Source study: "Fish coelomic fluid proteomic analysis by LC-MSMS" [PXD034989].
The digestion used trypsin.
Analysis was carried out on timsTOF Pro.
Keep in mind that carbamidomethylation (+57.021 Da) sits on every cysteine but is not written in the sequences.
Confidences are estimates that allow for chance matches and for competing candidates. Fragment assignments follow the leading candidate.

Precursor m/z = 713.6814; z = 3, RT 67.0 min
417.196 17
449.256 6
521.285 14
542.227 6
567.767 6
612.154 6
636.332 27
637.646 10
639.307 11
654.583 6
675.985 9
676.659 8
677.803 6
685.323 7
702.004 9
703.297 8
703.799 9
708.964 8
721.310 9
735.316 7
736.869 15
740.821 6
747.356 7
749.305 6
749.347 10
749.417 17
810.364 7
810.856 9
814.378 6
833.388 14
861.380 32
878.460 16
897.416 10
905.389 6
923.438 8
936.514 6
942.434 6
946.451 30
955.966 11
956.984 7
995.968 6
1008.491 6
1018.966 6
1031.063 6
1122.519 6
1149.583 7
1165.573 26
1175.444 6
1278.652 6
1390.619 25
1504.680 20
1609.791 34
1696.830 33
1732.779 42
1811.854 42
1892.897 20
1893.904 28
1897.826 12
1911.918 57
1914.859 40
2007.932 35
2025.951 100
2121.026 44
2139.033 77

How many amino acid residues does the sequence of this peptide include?
It has 19 residues.

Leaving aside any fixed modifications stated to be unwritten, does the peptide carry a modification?
Nope.

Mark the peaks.
636.332 y5
749.417 y6
878.460 y7
1165.573 y10
1278.652 y11
736.869 y13(2+)
1609.791 y14
1696.830 y15
1811.854 y16
955.966 y17(2+)
637.646 y17(3+)
2025.951 y18
675.985 y18(3+)
861.380 b8
1390.619 b13
1732.779 b16
923.438 b17(2+)
897.416 y16-H2O(2+)
1892.897 y17-H2O
1893.904 y17-NH3
2007.932 y18-H2O
833.388 a8
2139.033 precursor

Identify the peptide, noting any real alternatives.
1) IDVDSHGHIGTEELNDLFK (99%)